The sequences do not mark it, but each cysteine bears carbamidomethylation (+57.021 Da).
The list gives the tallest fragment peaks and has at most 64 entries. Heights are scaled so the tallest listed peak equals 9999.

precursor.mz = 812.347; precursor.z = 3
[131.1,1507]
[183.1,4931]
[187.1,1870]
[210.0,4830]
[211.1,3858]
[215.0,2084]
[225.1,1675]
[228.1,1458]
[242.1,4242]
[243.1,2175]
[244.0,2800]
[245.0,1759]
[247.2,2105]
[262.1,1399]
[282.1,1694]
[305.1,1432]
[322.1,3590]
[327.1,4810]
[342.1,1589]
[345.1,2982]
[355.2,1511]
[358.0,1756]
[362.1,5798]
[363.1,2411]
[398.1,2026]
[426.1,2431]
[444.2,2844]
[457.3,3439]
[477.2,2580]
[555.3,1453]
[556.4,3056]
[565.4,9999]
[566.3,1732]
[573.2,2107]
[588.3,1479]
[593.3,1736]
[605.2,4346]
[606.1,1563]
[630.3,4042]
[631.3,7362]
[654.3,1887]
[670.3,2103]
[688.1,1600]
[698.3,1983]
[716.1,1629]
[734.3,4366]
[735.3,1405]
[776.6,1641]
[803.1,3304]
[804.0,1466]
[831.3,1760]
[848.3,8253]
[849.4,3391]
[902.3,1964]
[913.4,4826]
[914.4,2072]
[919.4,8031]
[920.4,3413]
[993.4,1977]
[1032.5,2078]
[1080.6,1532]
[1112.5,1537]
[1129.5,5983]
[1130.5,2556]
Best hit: ESQVEDMQDDEPLANEQNTSR, 99%
Formula: C95H151N29O44S; Theoretical neutral mass: 2434.0190 Da; Share of listed intensity explained: 47%; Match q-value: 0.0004; Stretches of unproven order: E1-Q3, M7-D10, N18-T19, S20-R21
Interpreted peaks: {"262.1": "y2", "477.2": "y4", "605.2": "y5", "734.3": "y6", "848.3": "y7", "919.4": "y8", "1032.5": "y9", "1129.5": "y10", "565.4": "y10^2", "630.3": "y11^2", "345.1": "b3", "444.2": "b4", "573.2": "b5", "688.1": "b6", "831.3": "y7-NH3", "902.3": "y8-NH3", "1112.5": "y10-NH3", "327.1": "b3-H2O", "426.1": "b4-H2O", "670.3": "b6-H2O", "606.1": "y5 isotope", "735.3": "y6 isotope", "849.4": "y7 isotope", "920.4": "y8 isotope", "1130.5": "y10 isotope"}

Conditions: The sample analysed here came from Saccharomyces cerevisiae. Sample details: material: chromatin fraction. Proteolysis: trypsin. Mass spectrometer: Orbitrap Fusion. Fragmentation method: HCD. Expect fragment mass errors of up to 0.5 m/z.